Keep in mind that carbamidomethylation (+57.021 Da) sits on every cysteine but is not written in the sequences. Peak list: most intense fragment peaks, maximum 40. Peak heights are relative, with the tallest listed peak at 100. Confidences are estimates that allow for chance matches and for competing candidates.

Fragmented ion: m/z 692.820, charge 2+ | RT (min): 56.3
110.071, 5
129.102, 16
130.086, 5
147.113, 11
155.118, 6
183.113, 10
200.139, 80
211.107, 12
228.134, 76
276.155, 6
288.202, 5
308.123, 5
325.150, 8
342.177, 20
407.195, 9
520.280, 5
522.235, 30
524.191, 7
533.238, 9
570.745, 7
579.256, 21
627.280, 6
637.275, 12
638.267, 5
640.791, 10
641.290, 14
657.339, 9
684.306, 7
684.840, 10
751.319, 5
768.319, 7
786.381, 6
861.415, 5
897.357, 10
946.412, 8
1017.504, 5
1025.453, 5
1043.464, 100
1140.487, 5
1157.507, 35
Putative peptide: NLNPCEHIMEK - confident
Calculated monoisotopic mass: 1383.6275 Da
Intensity explained: 84%
Cleavage: one end was not made by the enzyme
Residues whose order the peaks leave open: N1-L2
Identified fragments: 147.113 y1 | 276.155 y2 | 407.195 y3 | 520.280 y4 | 657.339 y5 | 786.381 y6 | 946.412 y7 | 1043.464 y8 | 522.235 y8²⁺ | 1157.507 y9 | 579.256 y9²⁺ | 228.134 b2 | 342.177 b3 | 129.102 y1-H2O | 130.086 y1-NH3 | 1025.453 y8-H2O | 1140.487 y9-NH3 | 570.745 y9-NH3²⁺ | 627.280 y10-NH3²⁺ | 211.107 b2-NH3 | 325.150 b3-NH3 | 200.139 a2 | 684.306 p-NH3²⁺ | 524.191 internal PCEH | 637.275 internal PCEHI | 768.319 internal PCEHIM | 110.071 H immonium

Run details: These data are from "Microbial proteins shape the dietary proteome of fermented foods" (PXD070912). Sample conditions: material: tempeh; extract: SDS lysate, S-Trap tryptic peptides. Protease: trypsin. Run on Orbitrap Exploris 480, fragmented with HCD.